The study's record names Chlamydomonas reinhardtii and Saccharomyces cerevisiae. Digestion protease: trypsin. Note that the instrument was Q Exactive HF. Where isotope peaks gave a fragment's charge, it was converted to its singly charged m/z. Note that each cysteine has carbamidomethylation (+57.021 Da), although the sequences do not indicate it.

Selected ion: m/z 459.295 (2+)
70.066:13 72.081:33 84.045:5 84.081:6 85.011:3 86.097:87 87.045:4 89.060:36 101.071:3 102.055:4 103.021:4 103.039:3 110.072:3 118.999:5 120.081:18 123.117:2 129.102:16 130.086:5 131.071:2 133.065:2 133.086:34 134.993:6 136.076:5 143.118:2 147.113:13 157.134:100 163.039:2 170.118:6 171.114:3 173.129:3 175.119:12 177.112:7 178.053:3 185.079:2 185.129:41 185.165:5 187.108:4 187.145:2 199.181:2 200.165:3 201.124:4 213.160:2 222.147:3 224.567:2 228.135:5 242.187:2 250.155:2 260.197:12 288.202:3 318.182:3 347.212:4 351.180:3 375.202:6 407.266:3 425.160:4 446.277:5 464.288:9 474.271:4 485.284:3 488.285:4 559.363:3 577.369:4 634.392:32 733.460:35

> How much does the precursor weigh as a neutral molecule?
Neutral mass: 916.575 Da; formula: (m/z − 1.00728) × 2.

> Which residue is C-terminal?
K = lysine.

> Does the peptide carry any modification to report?
No.

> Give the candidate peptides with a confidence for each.
AIVGLGFLK
Reliability: confident

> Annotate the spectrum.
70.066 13 n/a
72.081 33 V immonium
84.045 5 n/a
84.081 6 K-NH3 immonium
85.011 3 n/a
86.097 87 L/I immonium
87.045 4 n/a
89.060 36 n/a
101.071 3 n/a
102.055 4 n/a
103.021 4 n/a
103.039 3 n/a
110.072 3 n/a
118.999 5 n/a
120.081 18 F immonium
123.117 2 n/a
129.102 16 y1-H2O
130.086 5 y1-NH3
131.071 2 n/a
133.065 2 n/a
133.086 34 n/a
134.993 6 n/a
136.076 5 n/a
143.118 2 int(GL-CO)
147.113 13 y1
157.134 100 a2
163.039 2 n/a
170.118 6 n/a
171.114 3 int(GL)
173.129 3 n/a
175.119 12 n/a
177.112 7 n/a
178.053 3 n/a
185.079 2 n/a
185.129 41 b2
185.165 5 int(IV-CO)
187.108 4 n/a
187.145 2 n/a
199.181 2 n/a
200.165 3 n/a
201.124 4 n/a
213.160 2 int(IV)
222.147 3 n/a
224.567 2 n/a
228.135 5 int(GLG)
242.187 2 y2-H2O
250.155 2 n/a
260.197 12 y2
288.202 3 n/a
318.182 3 int(LGF)
347.212 4 n/a
351.180 3 n/a
375.202 6 int(GLGF)
407.266 3 y3
425.160 4 n/a
446.277 5 y4-H2O
464.288 9 y4
474.271 4 n/a
485.284 3 n/a
488.285 4 n/a
559.363 3 n/a
577.369 4 y5
634.392 32 y6
733.460 35 y7

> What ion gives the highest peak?
That peak, m/z 157.134, is a2: the first 2 residues (AI), charge 1+, minus CO.